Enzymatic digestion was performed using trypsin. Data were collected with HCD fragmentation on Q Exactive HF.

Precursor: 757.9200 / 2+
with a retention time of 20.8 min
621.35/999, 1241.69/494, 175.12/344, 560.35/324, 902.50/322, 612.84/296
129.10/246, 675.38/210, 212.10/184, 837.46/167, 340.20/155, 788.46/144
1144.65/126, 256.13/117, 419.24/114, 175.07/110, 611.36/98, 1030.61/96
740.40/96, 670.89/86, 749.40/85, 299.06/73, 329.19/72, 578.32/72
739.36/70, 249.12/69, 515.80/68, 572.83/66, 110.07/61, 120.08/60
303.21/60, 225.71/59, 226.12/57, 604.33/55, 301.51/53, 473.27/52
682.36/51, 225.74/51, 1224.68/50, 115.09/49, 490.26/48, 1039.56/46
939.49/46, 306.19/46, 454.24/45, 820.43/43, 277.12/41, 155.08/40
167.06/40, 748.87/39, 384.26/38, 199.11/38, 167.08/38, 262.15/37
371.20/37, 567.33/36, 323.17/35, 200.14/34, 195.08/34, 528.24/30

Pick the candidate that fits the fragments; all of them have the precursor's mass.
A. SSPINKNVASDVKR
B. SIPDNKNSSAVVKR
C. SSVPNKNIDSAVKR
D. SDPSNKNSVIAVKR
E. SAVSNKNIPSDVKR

C.

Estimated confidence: almost certain
Ions assigned:
175.07  b2
175.12  y1
212.10  int(PN)
256.13  b3-H2O
303.21  y2
340.20  int(PNK)
454.24  int(PNKN)
515.80  y9++
560.35  y5
567.33  int(PNKNI)
572.83  y10++
612.84  y11-NH3++
621.35  y11++
670.89  y12++
675.38  y6
682.36  int(PNKNID)
749.40  prec-NH3++
788.46  y7
902.50  y8
1030.61  y9
1144.65  y10
1224.68  y11-NH3
1241.69  y11